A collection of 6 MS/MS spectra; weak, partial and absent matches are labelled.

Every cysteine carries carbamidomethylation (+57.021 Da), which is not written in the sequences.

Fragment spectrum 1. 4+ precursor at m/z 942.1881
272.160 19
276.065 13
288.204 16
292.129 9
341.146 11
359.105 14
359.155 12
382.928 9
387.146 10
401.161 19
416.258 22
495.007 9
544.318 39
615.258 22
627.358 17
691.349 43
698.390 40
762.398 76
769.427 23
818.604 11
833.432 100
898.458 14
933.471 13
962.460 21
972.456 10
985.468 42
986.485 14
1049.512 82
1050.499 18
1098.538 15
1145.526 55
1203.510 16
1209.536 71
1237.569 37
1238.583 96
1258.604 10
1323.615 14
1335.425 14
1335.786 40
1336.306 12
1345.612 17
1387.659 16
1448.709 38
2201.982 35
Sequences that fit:
1. LGDDVDLEQIASETHGYVGSDVAALCSEAAM(+15.99)QQIR selected as M+1 (prob. 90%)
Molecular formula: C156H250N44O60S2; Calculated mass: 3763.7305 Da; Taxon: Verticillium dahliae; Neutral mass: 3764.723 Da (M+1 peak)
Labelled peaks: 288.20 = y2 +IR, 416.26 = y3 +Q, 544.32 = y4 +Q, 691.35 = y5 +M(+15.99), 762.40 = y6 +A, 833.43 = y7 +A, 962.46 = y8 +E, 1049.51 = y9 +S, 1209.54 = y10 +C, 401.16 = b4, 615.26 = b6 +VD, 1098.54 = b10, 2201.98 = b21, 627.36 = y5-CH4SO, 698.39 = y6-CH4SO, 769.43 = y7-CH4SO, 1238.58 = b12-H2O, 272.16 = int IAS, 359.16 = int VGSD

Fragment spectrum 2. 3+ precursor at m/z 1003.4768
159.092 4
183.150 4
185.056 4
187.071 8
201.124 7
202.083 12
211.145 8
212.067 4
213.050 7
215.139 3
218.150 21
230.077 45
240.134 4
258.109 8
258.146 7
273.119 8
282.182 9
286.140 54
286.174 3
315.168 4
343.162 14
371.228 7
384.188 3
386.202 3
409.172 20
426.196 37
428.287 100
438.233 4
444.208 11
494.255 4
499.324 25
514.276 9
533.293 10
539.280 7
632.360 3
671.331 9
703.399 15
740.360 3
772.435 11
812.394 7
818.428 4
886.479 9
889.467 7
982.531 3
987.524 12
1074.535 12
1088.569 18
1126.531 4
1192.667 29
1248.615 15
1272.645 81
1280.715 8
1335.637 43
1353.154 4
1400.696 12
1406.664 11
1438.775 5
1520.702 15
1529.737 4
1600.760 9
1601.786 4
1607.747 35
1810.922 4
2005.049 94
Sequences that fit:
1. DNLTLWTSSDSGEAEGAPTGQADAVEEKK selected as M+2 (prob. 90%)
Molecular formula: C125H196N34O52; Calculated mass: 3005.3738 Da; Taxon: Verticillium dahliae; Neutral mass: 3007.409 Da (M+2 peak)
Labelled peaks: 533.29 = y4, 632.36 = y5 +V, 703.40 = y6 +A, 818.43 = y7 +D, 889.47 = y8 +A, 1074.54 = y10 +GQ, 1272.65 = y12 +PT, 1400.70 = y14 +GA, 1529.74 = y15 +E, 1600.76 = y16 +A, 230.08 = b2 +DN, 343.16 = b3 +L, 444.21 = b4 +T, 258.15 = y4-H2O(2+), 212.07 = b2-H2O, 213.05 = b2-NH3, 426.20 = b4-H2O, 539.28 = b5-H2O, 202.08 = a2, 315.17 = a3, 258.11 = int GEA, 286.14 = int DAV, 384.19 = int PTGQ, 159.09 = imm(W)

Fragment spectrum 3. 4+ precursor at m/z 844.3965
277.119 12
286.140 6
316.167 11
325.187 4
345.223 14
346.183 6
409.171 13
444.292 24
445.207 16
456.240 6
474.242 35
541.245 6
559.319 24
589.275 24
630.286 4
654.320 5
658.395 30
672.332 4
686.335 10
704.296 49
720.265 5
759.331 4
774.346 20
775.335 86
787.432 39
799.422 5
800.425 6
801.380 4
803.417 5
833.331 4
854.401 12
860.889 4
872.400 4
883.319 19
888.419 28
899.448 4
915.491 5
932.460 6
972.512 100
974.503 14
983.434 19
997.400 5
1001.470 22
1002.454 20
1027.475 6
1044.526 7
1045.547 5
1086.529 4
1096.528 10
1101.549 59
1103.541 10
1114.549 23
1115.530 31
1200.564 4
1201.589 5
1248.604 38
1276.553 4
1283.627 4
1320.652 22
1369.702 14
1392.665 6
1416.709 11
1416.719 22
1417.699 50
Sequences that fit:
1. AVGIDLGTTFSCVAVYSNDKCDIIAN(+0.98)DQGNR (prob. 90%)
Molecular formula: C141H224N40O52S2; Calculated mass: 3373.5555 Da; Taxon: Verticillium dahliae; Neutral mass: 3373.557 Da
Labelled peaks: 346.18 = y3 +GNR, 474.24 = y4 +Q, 589.28 = y5 +D, 704.30 = y6 +N(+0.98), 775.34 = y7 +A, 888.42 = y8 +I, 1276.55 = y11 +CDI, 860.89 = y15(2+), 1027.48 = y18(2+) +AVY, 456.24 = b5, 1392.67 = b14, 983.43 = y17-NH3(2+), 1044.53 = b11-H2O, 286.14 = int GID, 445.21 = int SNDK

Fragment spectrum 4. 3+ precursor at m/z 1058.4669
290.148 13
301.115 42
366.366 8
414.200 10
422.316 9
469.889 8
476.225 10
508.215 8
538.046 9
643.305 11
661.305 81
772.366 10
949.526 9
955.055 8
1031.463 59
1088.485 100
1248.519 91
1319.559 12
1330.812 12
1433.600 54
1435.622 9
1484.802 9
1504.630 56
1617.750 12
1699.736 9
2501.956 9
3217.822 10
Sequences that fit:
1. DGQLQTFEEFGGM(+15.99)VLANACGPCIGQWDR selected as M+1 (prob. 90%)
Molecular formula: C135H202N38O45S3; Calculated mass: 3171.3848 Da; Neutral mass: 3172.379 Da (M+1 peak)
Labelled peaks: 290.15 = y2 +DR, 476.23 = y3 +W, 661.31 = y5 +GQ, 1031.46 = y8 +PCI, 1088.49 = y9 +G, 1248.52 = y10 +C, 1319.56 = y11 +A, 1433.60 = y12 +N, 1504.63 = y13 +A, 1617.75 = y14 +L, 301.12 = b3 +DGQ, 414.20 = b4 +L, 643.31 = b6 +QT, 1699.74 = y15-NH3, 772.37 = b7-H2O

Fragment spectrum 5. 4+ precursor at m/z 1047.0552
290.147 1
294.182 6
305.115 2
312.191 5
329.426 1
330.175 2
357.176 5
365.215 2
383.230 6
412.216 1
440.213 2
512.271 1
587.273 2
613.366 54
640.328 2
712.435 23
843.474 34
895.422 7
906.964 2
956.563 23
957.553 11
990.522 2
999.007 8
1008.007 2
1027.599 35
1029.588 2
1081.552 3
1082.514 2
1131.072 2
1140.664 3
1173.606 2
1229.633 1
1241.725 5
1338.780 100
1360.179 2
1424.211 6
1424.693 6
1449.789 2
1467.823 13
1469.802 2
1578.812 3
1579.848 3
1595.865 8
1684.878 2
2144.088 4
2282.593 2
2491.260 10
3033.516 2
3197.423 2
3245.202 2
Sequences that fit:
1. CIAKPEN(-17.03)VPETVHLLGATTFVTEVQEPTLALMVPLLDR (prob. 35%)
Neutral mass: 4184.192 Da
Labelled peaks: 290.15 = y2 +DR, 613.37 = y5 +PLL, 712.44 = y6 +V, 843.47 = y7 +M, 956.56 = y8 +L, 1027.60 = y9 +A, 1140.66 = y10 +L, 1241.73 = y11 +T, 1338.78 = y12 +P, 1467.82 = y13 +E, 1595.87 = y14 +Q, 895.42 = b8, 1684.88 = b15, 906.96 = b17(2+) +GA, 1008.01 = b19(2+) +TT, 1081.55 = b20(2+) +F, 1131.07 = b21(2+) +V, 2491.26 = b23 +TE, 1424.21 = b26(2+) +VQE, 1449.79 = y13-H2O, 999.01 = b19-H2O(2+), 2144.09 = b20-H2O, 294.18 = int PTL-H2O, 312.19 = int PTL, 357.18 = int EVQ, 383.23 = int PTLA

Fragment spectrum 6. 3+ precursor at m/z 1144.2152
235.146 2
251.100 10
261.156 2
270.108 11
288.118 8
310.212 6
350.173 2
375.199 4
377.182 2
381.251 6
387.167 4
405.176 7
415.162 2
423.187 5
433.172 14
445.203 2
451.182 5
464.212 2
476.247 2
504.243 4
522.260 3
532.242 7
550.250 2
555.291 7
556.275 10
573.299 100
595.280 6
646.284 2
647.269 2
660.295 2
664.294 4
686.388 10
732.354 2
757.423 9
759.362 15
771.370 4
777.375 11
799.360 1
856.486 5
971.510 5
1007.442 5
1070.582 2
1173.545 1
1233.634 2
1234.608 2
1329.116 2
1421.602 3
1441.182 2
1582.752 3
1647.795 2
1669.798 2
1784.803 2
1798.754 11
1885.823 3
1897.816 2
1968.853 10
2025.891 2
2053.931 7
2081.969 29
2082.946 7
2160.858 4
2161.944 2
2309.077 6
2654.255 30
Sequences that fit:
1. EASYVNIPVIALCDTDSPTEYVDVAIPTNNK, carrying a sodium ion in place of a proton (+21.982 Da) at an undetermined site (prob. 90%)
Taxon: Verticillium dahliae; Neutral mass: 3429.624 Da
Labelled peaks: 261.16 = y2 +NK, 375.20 = y3 +N, 476.25 = y4 +T, 573.30 = y5 +P, 686.39 = y6 +I, 757.42 = y7 +A, 856.49 = y8 +V, 971.51 = y9 +D, 1070.58 = y10 +V, 1233.63 = y11 +Y, 1582.75 = y14 +PTE(+21.98), 1669.80 = y15 +S, 1784.80 = y16 +D, 2654.26 = y24, 1441.18 = y26(2+) +NI, 288.12 = b3 +EAS, 451.18 = b4 +Y, 550.25 = b5 +V, 664.29 = b6 +N, 777.38 = b7 +I, 555.29 = y5-H2O, 556.28 = y5-NH3, 270.11 = b3-H2O, 433.17 = b4-H2O, 532.24 = b5-H2O, 646.28 = b6-H2O, 647.27 = b6-NH3, 759.36 = b7-H2O, 423.19 = a4, 251.10 = int SY, 310.21 = int IPV, 350.17 = int SYV, 377.18 = int YVN, 381.25 = int PVIA, 464.21 = int SYVN

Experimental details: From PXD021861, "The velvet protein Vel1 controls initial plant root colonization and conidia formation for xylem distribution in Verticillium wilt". Sample: Verticillium dahliae JR2. Proteolysis was carried out with trypsin. MS instrument: Q Exactive HF. Charge deconvolution was applied to those fragments whose charge was readable.